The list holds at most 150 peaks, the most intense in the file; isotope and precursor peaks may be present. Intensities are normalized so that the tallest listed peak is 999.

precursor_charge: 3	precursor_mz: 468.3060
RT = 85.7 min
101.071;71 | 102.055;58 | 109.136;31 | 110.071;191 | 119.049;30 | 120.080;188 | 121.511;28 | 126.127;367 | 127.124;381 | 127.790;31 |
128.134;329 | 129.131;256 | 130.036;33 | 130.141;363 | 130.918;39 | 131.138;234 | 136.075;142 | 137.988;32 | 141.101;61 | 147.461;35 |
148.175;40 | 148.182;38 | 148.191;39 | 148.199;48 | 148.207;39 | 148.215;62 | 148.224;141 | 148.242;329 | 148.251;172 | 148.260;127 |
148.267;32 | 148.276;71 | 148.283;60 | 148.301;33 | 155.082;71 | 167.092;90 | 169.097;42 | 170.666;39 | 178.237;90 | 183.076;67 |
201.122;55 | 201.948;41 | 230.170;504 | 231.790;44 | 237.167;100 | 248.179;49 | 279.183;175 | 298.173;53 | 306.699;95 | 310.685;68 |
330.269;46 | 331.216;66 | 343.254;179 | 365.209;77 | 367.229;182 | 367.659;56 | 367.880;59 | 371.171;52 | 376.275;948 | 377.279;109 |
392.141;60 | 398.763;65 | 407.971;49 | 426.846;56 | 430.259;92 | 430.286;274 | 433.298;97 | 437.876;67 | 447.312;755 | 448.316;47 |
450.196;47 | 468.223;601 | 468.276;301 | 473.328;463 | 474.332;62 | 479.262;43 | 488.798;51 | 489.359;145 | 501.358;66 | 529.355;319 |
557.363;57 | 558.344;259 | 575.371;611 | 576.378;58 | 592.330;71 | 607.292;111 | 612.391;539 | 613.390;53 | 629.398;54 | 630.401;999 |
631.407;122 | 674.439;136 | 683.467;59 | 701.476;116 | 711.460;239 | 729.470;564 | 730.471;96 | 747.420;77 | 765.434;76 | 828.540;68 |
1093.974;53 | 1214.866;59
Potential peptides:
#1 [TMT6plex]-LSVTVVQAK[TMT6plex] 0.99
Modifications: a TMT 6/10/11-plex tag on the N-terminus and a TMT 6/10/11-plex tag on K9; Formula: C58[13C]8H117N13[15N]2O17; Explained intensity: 59%; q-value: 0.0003; From protein: Toll interacting protein (TOLLIP, A0ABI7W756); Residues: 55-63; Protein's organism: Felis catus; Observed mass: 1401.896 Da
Interpreted peaks: 376.275 [y1], 447.312 [y2], 575.371 [y3], 674.439 [y4], 343.254 [b1], 430.286 [b2], 529.355 [b3], 630.401 [b4], 729.470 [b5], 828.540 [b6], 557.363 [y3-H2O], 558.344 [y3-NH3], 612.391 [b4-H2O], 711.460 [b5-H2O], 501.358 [a3], 701.476 [a5], 201.122 [int. VT], 101.071 [imm. Q], 230.170 [intact tag], 126.127 [reporter], 127.124 [reporter], 128.134 [reporter], 129.131 [reporter], 130.141 [reporter], 131.138 [reporter], 377.279 [y1 iso1], 448.316 [y2 iso1], 576.378 [y3 iso1], 613.390 [b4-H2O iso1], 631.407 [b4 iso1], 730.471 [b5 iso1]

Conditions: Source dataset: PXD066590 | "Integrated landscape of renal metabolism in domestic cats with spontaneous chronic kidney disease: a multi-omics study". The sample analysed here came from Felis catus. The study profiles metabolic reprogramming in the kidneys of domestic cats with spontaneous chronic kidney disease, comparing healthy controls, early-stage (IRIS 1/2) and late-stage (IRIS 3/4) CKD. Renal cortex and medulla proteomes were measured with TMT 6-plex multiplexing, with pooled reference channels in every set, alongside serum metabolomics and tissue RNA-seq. enzyme=trypsin. Data acquired on Orbitrap Fusion Lumos.